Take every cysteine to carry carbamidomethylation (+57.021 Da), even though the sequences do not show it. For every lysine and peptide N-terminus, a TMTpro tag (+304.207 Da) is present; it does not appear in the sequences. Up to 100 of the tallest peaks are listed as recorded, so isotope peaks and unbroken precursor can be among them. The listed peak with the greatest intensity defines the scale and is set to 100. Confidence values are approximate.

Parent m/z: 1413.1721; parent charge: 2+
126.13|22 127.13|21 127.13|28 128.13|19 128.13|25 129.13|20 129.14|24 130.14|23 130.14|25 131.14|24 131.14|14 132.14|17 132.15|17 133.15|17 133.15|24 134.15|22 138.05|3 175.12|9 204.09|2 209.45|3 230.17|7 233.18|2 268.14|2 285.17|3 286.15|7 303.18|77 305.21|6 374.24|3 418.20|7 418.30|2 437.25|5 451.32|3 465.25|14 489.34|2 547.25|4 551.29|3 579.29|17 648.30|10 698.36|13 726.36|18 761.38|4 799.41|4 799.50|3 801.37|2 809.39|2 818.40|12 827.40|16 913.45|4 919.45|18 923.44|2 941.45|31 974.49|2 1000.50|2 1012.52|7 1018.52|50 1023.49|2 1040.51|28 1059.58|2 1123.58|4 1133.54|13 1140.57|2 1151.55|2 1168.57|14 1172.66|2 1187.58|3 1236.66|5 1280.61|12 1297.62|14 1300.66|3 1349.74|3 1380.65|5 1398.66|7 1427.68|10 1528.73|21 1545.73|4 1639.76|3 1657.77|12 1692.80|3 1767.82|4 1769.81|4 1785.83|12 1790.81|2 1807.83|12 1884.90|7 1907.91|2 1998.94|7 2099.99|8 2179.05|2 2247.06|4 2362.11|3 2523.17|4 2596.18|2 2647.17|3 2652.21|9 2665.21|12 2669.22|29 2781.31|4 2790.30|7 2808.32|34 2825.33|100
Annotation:
2825.33  precursor
303.18  y2
1018.52  y9
941.45  b5
1040.51  b6
127.13  reporter
128.13  reporter
130.14  reporter
133.15  reporter
129.14  reporter
131.14  reporter
130.14  reporter
126.13  reporter
134.15  reporter
1528.73  y13
127.13  reporter
129.13  reporter
128.13  reporter
726.36  b3
919.45  y8
133.15  reporter
132.14  reporter
132.15  reporter
579.29  b2
827.40  b4
465.25  b1
131.14  reporter
1168.57  b7
1297.62  b8
1133.54  y10
698.36  a3
818.40  y7
1657.77  y14
1280.61  y11
1807.83  b12
1785.83  y15
1427.68  y12
648.30  y5
175.12  y1
2099.99  y18
1884.90  y16
286.15  y2-17
418.20  y3
1012.52  a6
1398.66  b9
1998.94  y17
305.21  tag ion
437.25  a1
1380.65  b9-18
1545.73  b10
1767.82  y15-18
761.38  y6
2523.17  b19
547.25  y4
913.45  a5
2247.06  y19
799.41  a4
1692.80  b11
285.17  y2-18
1639.76  y14-18
551.29  a2
1790.81  b12-17
923.44  b5-18
801.37  y7-17
1023.49  b6-17
1151.55  b7-17
1000.50  y9-18
1140.57  a7
809.39  b4-18
Assignment: CNFTNVQETFFDVTGLTEDQR
Confidence in the match: high
Mods: only the fixed ones | Theoretical neutral mass: 2824.3299 Da | Intensity explained: 86% | Bond coverage: 20 of 20 | From protein: Titin (TTN, A0A9F5I8Y1) | Measured neutral mass: 2824.330 Da

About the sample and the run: Sample origin: Python bivittatus. The sample was digested using trypsin. Note that the instrument was Q Exactive HF-X. Multiply charged fragments may be listed at their singly charged m/z, since the data were charge-deconvoluted.